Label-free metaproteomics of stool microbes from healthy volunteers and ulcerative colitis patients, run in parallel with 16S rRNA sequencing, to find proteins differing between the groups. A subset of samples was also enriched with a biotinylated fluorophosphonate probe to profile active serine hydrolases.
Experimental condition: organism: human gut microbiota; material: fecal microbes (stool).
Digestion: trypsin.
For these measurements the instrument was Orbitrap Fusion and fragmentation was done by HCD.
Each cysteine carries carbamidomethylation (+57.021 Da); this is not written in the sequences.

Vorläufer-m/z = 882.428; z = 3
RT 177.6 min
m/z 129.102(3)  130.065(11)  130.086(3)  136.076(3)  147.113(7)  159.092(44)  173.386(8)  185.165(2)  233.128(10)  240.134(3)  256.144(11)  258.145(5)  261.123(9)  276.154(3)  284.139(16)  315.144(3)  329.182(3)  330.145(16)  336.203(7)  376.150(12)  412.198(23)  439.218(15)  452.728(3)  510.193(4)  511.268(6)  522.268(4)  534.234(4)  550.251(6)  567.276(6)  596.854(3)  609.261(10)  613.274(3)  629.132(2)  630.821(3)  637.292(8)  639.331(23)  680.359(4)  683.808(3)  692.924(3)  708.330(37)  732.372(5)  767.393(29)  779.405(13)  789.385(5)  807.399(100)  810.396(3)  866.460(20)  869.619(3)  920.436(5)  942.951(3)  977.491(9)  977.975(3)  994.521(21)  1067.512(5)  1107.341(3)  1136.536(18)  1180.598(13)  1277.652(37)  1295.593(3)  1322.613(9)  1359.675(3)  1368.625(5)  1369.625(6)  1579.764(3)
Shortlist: unknown
Neutral mass: 2644.262 Da